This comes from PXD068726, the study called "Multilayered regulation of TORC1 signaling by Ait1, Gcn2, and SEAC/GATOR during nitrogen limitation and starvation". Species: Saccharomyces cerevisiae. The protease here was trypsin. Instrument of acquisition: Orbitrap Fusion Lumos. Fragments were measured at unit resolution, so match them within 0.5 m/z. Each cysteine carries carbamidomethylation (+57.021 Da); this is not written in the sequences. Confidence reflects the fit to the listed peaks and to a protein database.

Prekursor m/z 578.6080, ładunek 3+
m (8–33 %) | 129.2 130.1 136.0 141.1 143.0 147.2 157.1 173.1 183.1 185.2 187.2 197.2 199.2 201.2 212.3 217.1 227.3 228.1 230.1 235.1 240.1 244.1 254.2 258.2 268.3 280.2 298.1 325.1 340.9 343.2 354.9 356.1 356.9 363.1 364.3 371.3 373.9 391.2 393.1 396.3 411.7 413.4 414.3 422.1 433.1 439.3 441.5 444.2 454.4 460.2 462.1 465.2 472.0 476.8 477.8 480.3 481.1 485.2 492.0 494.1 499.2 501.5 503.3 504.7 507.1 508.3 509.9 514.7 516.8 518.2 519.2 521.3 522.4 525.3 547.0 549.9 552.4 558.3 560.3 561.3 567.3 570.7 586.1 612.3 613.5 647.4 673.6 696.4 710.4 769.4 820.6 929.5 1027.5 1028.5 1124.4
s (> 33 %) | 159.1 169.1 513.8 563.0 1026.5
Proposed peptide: ASIAAPVPCSDLHST(+79.97)K (prob. 50%); ASIAAPVPCSDLHS(+79.97)TK (prob. 40%)
Positional isomers that this scan does not fully resolve.
Source protein: Uncharacterized transporter ESBP6 (ESBP6, P53918)
Precursor neutral mass: 1732.802 Da
Assignments for the first candidate:
* 147.2 = y1
* 159.1 = b2
* 230.1 = y2-H3PO4
* 244.1 = a3
* 254.2 = b3-H2O
* 343.2 = b4
* 414.3 = b5
* 477.8 = b10^2+
* 513.8 = y9-H3PO4^2+ or y8^2+
* 552.4 = y4
* 563.0 = y9^2+
* 567.3 = y5-H3PO4
* 696.4 = y12^2+
* 769.4 = y7-H3PO4
* 1026.5 = y9-H3PO4
* 1124.4 = y9